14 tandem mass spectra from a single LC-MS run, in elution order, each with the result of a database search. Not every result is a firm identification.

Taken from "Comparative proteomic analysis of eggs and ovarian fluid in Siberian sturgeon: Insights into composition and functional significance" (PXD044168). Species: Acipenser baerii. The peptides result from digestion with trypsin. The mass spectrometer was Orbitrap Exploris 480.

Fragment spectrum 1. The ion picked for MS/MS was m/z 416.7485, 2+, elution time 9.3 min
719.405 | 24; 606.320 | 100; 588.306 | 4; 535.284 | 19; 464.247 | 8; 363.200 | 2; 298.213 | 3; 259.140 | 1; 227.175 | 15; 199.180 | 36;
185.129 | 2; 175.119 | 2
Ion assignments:
| m/z | ion |
|---|---|
| 175.119 | y1 +R |
| 363.200 | y3 +ST |
| 464.247 | y4 +T |
| 535.284 | y5 +A |
| 606.320 | y6 +A |
| 719.405 | y7 +L |
| 227.175 | b2 +IL |
| 298.213 | b3 +A |
| 259.140 | y2-NH3 |
| 588.306 | y6-H2O |
| 199.180 | a2 |
| 185.129 | int. LA |
Suggested sequence: ILAATSTR
P(correct): 99%
Competing matches: none close
PTMs: none
Calculated monoisotopic mass: 831.4814 Da
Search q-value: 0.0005
Peptide ends: one end was not made by the enzyme
Stretches of unproven order: S6-T7

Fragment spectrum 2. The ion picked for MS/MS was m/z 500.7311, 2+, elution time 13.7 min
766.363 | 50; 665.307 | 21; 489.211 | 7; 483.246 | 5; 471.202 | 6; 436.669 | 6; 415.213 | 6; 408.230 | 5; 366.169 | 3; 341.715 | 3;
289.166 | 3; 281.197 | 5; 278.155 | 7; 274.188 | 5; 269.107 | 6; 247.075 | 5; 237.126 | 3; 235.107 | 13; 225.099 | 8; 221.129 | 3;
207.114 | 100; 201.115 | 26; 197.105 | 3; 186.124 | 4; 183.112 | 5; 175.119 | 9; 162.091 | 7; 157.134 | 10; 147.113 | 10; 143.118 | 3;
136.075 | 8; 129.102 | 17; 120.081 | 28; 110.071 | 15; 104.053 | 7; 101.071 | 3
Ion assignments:
| m/z | ion |
|---|---|
| 147.113 | y1 +K |
| 278.155 | y2 +M |
| 415.213 | y3 +H |
| 665.307 | y5 +YS |
| 766.363 | y6 +T |
| 235.107 | b2 +SF |
| 129.102 | y1-H2O |
| 207.114 | a2 |
| 197.105 | int. SH-CO |
| 225.099 | int. SH |
| 269.107 | int. HM |
| 489.211 | int. TYSH |
| 104.053 | M immonium |
| 110.071 | H immonium |
| 120.081 | F immonium |
| 136.075 | Y immonium |
Suggested sequence: SFTYSHMK
P(correct): 98%
Competing matches: none close
PTMs: none
Calculated monoisotopic mass: 999.4484 Da
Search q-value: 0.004
Peptide ends: one end was not made by the enzyme
Stretches of unproven order: S1-F2, Y4-S5

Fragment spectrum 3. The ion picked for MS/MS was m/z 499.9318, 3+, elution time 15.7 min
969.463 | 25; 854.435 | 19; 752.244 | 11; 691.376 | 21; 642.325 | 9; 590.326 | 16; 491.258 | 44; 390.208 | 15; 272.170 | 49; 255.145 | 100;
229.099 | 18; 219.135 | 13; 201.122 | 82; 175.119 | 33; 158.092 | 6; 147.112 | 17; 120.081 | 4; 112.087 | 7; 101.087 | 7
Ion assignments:
| m/z | ion |
|---|---|
| 175.119 | y1 +R |
| 390.208 | y4 +AGS |
| 491.258 | y5 +T |
| 590.326 | y6 +V |
| 691.376 | y7 +T |
| 854.435 | y8 +Y |
| 969.463 | y9 +D |
| 158.092 | y1-NH3 |
| 112.087 | R-NH3 immonium |
Suggested sequence: IVADKDYTVTAGSR at M+2
P(correct): 99%
Competing matches: none close
PTMs: none
Calculated monoisotopic mass: 1494.7678 Da
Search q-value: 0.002
Stretches of unproven order: I1-K5, A11-S13

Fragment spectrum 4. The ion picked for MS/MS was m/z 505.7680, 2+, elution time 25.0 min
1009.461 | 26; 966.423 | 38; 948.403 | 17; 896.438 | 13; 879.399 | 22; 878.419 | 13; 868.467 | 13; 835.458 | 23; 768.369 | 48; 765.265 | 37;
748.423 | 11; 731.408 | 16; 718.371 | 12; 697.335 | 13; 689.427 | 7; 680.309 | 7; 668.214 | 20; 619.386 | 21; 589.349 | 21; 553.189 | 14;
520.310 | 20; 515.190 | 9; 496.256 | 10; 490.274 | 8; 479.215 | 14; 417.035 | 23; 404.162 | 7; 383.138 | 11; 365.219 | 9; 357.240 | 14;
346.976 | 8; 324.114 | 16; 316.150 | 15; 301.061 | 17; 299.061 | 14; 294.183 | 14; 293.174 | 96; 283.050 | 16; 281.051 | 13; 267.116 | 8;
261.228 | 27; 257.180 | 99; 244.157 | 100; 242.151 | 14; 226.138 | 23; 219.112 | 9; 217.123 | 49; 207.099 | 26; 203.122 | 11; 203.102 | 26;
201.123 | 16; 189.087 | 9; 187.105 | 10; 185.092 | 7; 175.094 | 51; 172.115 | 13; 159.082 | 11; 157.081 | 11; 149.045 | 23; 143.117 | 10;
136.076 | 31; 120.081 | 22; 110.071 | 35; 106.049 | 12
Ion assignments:
| m/z | ion |
|---|---|
| 294.183 | y2 +FK |
| 365.219 | y3 +A |
| 496.256 | y4 +M |
| 697.335 | y6 +SN |
| 768.369 | y7 +A |
| 896.438 | y8 +Q |
| 242.151 | b2 +IQ |
| 680.309 | y6-NH3 |
| 878.419 | y8-H2O |
| 879.399 | y8-NH3 |
| 120.081 | F immonium |
Suggested sequence: IQASNMAFK at M+1
P(correct): 80%
Competing matches: other (20%)

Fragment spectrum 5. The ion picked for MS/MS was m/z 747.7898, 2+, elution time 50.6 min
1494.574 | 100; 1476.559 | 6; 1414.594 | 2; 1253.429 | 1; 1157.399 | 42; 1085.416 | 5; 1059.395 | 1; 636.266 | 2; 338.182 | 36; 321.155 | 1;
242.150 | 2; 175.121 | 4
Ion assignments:
| m/z | ion |
|---|---|
| 175.121 | y1 +R |
| 338.182 | y2 +Y |
| 1253.429 | y9 |
| 242.150 | b2 +IQ |
| 1157.399 | b9 |
| 321.155 | y2-NH3 |
| 1494.574 | prec |
Suggested sequence: IQWGEEC(+45.99)QDYR plus a sodium ion in place of a proton (+21.982 Da), site not determined
P(correct): 40%
Competing matches: other (60%)

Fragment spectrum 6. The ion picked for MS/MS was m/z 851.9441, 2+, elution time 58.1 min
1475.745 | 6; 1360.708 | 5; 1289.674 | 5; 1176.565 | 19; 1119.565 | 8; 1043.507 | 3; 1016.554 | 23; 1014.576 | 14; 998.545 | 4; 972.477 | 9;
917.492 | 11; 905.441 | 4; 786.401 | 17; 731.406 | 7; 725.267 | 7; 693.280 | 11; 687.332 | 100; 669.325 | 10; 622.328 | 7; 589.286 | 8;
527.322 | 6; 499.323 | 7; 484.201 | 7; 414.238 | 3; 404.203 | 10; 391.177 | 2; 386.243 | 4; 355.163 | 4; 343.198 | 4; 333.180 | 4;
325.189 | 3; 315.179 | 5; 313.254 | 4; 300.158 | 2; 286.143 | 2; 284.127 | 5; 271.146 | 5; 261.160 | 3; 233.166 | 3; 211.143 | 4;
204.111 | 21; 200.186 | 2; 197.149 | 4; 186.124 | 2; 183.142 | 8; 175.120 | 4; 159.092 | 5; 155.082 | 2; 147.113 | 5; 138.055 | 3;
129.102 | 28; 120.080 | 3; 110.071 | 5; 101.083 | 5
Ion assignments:
| m/z | ion |
|---|---|
| 175.120 | y1 +R |
| 786.401 | y6 |
| 1119.565 | y9 +SVM(+15.99) |
| 1176.565 | y10 +G |
| 1289.674 | y11 +I |
| 286.143 | b3 +TPS |
| 414.238 | b4 +K |
| 527.322 | b5 +I |
| 917.492 | b9 |
| 386.243 | a4 |
| 110.071 | H immonium |
Suggested sequence: TPSKIGSVM(+15.99)HVMMLR
P(correct): 50%
Competing matches: TPSKIGSVMHVMM(+15.99)LR (10%); TPSKIGSVMHVM(+15.99)MLR (10%); other (30%)

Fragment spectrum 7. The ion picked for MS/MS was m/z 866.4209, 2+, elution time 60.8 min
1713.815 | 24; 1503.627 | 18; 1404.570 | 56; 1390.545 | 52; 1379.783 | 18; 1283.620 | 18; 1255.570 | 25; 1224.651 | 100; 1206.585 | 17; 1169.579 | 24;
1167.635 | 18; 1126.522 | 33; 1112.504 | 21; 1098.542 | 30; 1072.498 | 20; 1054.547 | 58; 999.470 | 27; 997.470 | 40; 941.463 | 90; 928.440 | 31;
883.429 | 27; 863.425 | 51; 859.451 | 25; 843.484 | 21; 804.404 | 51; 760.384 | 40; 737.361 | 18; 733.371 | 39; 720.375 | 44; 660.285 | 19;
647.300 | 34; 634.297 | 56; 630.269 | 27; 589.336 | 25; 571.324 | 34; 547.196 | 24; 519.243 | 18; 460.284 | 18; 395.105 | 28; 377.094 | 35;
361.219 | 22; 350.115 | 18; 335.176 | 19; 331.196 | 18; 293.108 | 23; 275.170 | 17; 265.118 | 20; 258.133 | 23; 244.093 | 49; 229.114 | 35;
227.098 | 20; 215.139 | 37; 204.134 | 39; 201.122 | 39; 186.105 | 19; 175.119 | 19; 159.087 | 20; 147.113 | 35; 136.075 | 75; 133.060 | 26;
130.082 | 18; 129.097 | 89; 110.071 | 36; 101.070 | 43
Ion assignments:
| m/z | ion |
|---|---|
| 147.113 | y1 +K |
| 204.134 | y2 +G |
| 335.176 | y3 +M |
| 634.297 | y6 +ANN |
| 733.371 | y7 +V |
| 804.404 | y8 +A |
| 941.463 | y9 +H |
| 1054.547 | y10 +L |
| 1167.635 | y11 +L |
| 1224.651 | y12 +G |
| 395.105 | b4 |
| 928.440 | b9 |
| 999.470 | b10 +A |
| 1098.542 | b11 +V |
| 1169.579 | b12 +A |
| 1283.620 | b13 +N |
| 377.094 | b4-H2O |
| 547.196 | b6-H2O |
| 660.285 | b7-H2O |
| 110.071 | H immonium |
Suggested sequence: SC(+45.99)GTIGLLHAVANNMGK
P(correct): 99%
Competing matches: none close
PTMs: methylthio (MMTS) blocking on C2
Calculated monoisotopic mass: 1730.8266 Da
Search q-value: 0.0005
Peptide ends: one end was not made by the enzyme
Stretches of unproven order: S1-T4

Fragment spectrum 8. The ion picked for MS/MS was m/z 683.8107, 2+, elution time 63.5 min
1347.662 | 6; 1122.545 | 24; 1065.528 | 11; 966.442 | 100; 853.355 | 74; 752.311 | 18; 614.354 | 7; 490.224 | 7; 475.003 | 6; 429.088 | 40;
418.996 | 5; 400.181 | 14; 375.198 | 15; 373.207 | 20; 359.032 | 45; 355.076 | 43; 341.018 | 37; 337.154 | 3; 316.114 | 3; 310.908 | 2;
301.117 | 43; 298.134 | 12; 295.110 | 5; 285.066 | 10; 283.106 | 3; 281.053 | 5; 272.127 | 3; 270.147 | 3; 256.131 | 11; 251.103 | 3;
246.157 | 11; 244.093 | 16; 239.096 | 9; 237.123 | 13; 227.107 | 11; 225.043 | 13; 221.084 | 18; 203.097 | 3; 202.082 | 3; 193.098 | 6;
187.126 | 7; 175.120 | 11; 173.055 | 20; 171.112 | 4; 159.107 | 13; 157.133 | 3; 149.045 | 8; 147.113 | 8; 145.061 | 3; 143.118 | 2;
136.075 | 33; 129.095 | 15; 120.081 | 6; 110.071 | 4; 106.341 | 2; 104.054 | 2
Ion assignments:
| m/z | ion |
|---|---|
| 175.120 | y1 +R |
| 246.157 | y2 +A |
| 375.198 | y3 +E |
| 490.224 | y4 +D |
| 752.311 | y6 +C(+45.99)L |
| 853.355 | y7 +T |
| 966.442 | y8 +I |
| 1122.545 | y10 +GV |
| 173.055 | b2 +DG |
| 244.093 | b3 +A |
| 301.117 | b4 +G |
| 400.181 | b5 +V |
| 283.106 | b4-H2O |
| 145.061 | a2 |
| 316.114 | int. DEA |
Suggested sequence: DGAGVITC(+45.99)LDEAR at M+1
P(correct): 99%
Competing matches: none close
PTMs: methylthio (MMTS) blocking on C8
Calculated monoisotopic mass: 1364.6064 Da
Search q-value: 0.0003
Stretches of unproven order: D1-G2, C8-L9

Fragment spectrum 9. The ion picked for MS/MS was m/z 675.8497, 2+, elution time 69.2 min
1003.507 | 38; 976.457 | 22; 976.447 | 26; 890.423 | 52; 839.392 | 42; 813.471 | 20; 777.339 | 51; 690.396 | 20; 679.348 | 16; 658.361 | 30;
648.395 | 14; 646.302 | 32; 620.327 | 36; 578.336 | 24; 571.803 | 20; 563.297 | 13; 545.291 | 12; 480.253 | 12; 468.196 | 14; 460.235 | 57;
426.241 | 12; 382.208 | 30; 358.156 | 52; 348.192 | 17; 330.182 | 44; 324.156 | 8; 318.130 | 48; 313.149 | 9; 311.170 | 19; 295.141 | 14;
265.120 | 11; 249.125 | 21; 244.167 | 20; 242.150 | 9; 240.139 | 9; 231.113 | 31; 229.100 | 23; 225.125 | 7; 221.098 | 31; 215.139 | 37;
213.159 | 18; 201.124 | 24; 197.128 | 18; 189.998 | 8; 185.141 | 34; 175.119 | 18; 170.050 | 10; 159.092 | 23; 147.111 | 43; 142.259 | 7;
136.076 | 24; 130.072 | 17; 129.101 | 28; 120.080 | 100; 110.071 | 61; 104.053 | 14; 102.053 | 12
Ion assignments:
| m/z | ion |
|---|---|
| 175.119 | y1 +R |
| 460.235 | y4 +GPM |
| 646.302 | y6 +AN(+0.98) |
| 777.339 | y7 +M |
| 890.423 | y8 +L |
| 1003.507 | y9 +L |
| 249.125 | b2 +FT |
| 348.192 | b3 +V |
| 231.113 | b2-H2O |
| 330.182 | b3-H2O |
| 104.053 | M immonium |
| 120.080 | F immonium |
Suggested sequence: FTVLLMAN(+0.98)GPMR
P(correct): 98%
Competing matches: none close
PTMs: deamidation on N8
Calculated monoisotopic mass: 1349.6836 Da
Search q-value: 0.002
Stretches of unproven order: F1-T2, A7-N8, G9-M11

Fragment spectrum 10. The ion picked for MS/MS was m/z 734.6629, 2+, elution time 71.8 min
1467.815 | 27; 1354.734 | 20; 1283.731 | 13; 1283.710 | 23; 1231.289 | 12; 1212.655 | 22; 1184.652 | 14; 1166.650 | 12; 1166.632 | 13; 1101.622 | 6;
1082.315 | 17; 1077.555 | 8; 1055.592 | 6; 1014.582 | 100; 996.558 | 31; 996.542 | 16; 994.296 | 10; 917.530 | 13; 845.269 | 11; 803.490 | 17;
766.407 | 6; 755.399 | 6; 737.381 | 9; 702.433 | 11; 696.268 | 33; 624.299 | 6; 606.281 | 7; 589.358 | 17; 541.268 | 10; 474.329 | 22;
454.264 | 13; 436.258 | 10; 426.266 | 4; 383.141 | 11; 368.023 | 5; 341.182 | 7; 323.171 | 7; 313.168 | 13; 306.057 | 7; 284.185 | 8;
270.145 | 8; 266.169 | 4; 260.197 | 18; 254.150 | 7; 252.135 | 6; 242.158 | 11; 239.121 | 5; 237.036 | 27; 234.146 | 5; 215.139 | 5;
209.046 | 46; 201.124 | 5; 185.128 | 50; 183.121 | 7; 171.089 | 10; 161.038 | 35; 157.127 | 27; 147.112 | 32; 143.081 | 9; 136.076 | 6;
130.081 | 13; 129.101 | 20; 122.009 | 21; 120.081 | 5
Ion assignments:
| m/z | ion |
|---|---|
| 147.112 | y1 +K |
| 234.146 | y2 +S |
| 383.141 | y3 +C(+45.99) |
| 696.268 | y6 +PTD |
| 845.269 | y7 +C(+45.99) |
| 237.036 | b2 +SC(+45.99) |
| 129.101 | y1-H2O |
| 368.023 | b3-H2O |
Suggested sequence: SC(+45.99)C(+45.99)SC(+45.99)C(+45.99)PTDC(+45.99)SK at M+2
P(correct): 85%
Competing matches: other (15%)
PTMs: methylthio (MMTS) blocking on C2, methylthio (MMTS) blocking on C3, methylthio (MMTS) blocking on C5, methylthio (MMTS) blocking on C6 and methylthio (MMTS) blocking on C10
Calculated monoisotopic mass: 1465.3135 Da
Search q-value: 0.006
Stretches of unproven order: S1-C2, C3-C5, P7-D9

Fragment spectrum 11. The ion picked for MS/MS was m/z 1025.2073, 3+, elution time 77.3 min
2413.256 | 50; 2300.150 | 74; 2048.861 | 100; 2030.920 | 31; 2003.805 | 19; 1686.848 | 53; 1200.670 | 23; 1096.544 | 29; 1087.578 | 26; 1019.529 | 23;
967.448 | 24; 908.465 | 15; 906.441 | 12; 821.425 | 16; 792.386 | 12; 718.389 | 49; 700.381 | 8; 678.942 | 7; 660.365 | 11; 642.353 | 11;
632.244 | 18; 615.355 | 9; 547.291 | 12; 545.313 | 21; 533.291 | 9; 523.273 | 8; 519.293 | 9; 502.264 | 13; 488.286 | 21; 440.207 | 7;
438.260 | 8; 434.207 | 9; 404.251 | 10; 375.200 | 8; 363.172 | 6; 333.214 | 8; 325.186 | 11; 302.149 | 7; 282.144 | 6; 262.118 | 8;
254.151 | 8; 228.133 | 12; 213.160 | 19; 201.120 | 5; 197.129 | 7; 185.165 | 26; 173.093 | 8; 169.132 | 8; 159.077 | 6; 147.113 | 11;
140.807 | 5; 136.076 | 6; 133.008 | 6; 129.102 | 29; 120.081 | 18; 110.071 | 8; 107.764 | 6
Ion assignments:
| m/z | ion |
|---|---|
| 147.113 | y1 +K |
| 333.214 | y3 +SV |
| 404.251 | y4 +A |
| 533.291 | y5 +E |
| 792.386 | y7 +MQ |
| 906.441 | y8 +N |
| 1019.529 | y9 +I |
| 1686.848 | y15 |
| 2300.150 | y22 |
| 2413.256 | y23 +I |
| 173.093 | b2 +AT |
| 434.207 | b4 +FN |
| 547.291 | b5 +L |
| 660.365 | b6 +L |
| 129.102 | y1-H2O |
| 302.149 | b3-H2O |
| 642.353 | b6-H2O |
| 519.293 | a5 |
| 488.286 | int. FNLL |
| 120.081 | F immonium |
Suggested sequence: ATFNLLIGNATAAKPDLDQVINMQEASVK at M+1
P(correct): 90%
Competing matches: none close
PTMs: none
Calculated monoisotopic mass: 3071.5961 Da
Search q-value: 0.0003
Stretches of unproven order: A1-T2, F3-N4, G8-K14, P15-V20, M23-Q24, S27-V28

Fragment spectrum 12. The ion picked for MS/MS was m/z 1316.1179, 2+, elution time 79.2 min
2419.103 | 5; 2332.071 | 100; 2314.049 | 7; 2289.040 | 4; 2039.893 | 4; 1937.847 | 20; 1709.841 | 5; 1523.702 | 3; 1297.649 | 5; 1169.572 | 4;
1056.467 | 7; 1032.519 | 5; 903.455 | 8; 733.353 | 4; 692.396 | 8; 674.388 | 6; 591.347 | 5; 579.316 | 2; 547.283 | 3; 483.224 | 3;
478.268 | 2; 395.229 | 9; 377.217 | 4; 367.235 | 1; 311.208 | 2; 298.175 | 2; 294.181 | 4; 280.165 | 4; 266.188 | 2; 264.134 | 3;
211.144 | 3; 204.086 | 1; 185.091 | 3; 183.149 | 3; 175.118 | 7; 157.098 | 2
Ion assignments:
| m/z | ion |
|---|---|
| 175.118 | y1 +R |
| 547.283 | y5 |
| 733.353 | y7 +GE |
| 903.455 | y9 +GL |
| 1523.702 | y15 |
| 1937.847 | y19 |
| 2332.071 | y23 |
| 2419.103 | y24 +S |
| 211.144 | b2 +LP |
| 298.175 | b3 +S |
| 395.229 | b4 +P |
| 591.347 | b6 +PV |
| 692.396 | b7 +T |
| 2314.049 | y23-H2O |
| 280.165 | b3-H2O |
| 377.217 | b4-H2O |
| 674.388 | b7-H2O |
| 183.149 | a2 |
| 367.235 | a4 |
| 157.098 | int. GV |
| 185.091 | int. PS |
| 294.181 | int. PPV |
| 478.268 | int. PSPPV |
| 579.316 | int. PSPPVT |
Suggested sequence: LPSPPVTPGMEC(+45.99)SGVVEGLGEGVTDR at M+2
P(correct): 90%
Competing matches: none close
PTMs: methylthio (MMTS) blocking on C12
Calculated monoisotopic mass: 2628.2234 Da
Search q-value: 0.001
Stretches of unproven order: L1-P2, P5-V6, P8-E11, C12-E17, G18-L19, G20-E21, G22-D25

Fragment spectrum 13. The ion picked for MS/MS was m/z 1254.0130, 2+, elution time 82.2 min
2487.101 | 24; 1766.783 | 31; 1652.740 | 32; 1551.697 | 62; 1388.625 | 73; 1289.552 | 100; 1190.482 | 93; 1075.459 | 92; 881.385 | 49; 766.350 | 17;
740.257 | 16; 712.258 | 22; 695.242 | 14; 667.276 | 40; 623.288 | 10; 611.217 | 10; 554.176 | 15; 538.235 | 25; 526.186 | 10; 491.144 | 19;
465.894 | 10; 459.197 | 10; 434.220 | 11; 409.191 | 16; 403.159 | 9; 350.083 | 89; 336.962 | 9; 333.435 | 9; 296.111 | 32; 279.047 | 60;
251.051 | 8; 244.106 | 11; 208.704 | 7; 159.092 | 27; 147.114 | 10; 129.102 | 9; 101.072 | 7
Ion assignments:
| m/z | ion |
|---|---|
| 147.114 | y1 +K |
| 296.111 | y2 +C(+45.99) |
| 409.191 | y3 +L |
| 538.235 | y4 +E |
| 667.276 | y5 +E |
| 766.350 | y6 +V |
| 881.385 | y7 +D |
| 1075.459 | y9 +GH |
| 1190.482 | y10 +D |
| 1289.552 | y11 +V |
| 1388.625 | y12 +V |
| 1551.697 | y13 +Y |
| 1652.740 | y14 +T |
| 1766.783 | y15 +N |
| 279.047 | b2 +C(+45.99)E |
| 350.083 | b3 +A |
| 554.176 | b5 +FG |
| 740.257 | b6 +W |
| 129.102 | y1-H2O |
| 251.051 | a2 |
| 712.258 | a6 |
| 159.092 | W immonium |
Suggested sequence: C(+45.99)EAFGWNTYVVDGHDVEELC(+45.99)K at M+1
P(correct): 99%
Competing matches: none close
PTMs: methylthio (MMTS) blocking on C1 and methylthio (MMTS) blocking on C20
Calculated monoisotopic mass: 2505.0109 Da
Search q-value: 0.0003
Stretches of unproven order: C1-E2, F4-G5, G13-H14

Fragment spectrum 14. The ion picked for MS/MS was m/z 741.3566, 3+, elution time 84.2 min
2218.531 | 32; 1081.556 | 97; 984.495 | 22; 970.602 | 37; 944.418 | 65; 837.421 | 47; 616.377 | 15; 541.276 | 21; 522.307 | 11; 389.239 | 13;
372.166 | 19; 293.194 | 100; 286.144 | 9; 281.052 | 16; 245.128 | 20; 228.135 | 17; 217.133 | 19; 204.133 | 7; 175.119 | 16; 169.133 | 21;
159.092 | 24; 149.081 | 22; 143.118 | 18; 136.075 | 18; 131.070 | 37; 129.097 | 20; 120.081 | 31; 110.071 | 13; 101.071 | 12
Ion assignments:
| m/z | ion |
|---|---|
| 175.119 | y1 +R |
| 522.307 | y4 +FLS |
| 837.421 | y6 +WE |
| 984.495 | y7 +F |
| 1081.556 | y8 +P |
| 541.276 | y8++ |
| 372.166 | b3 +AYH |
| 944.418 | b8 |
| 245.128 | y2-NH3 |
| 110.071 | H immonium |
| 120.081 | F immonium |
| 136.075 | Y immonium |
| 159.092 | W immonium |
Suggested sequence: AYHITNDEPVPFWEFLSR at M+1
P(correct): 75%
Competing matches: AYHITN(+0.98)DEPVPFWEFLSR (15%)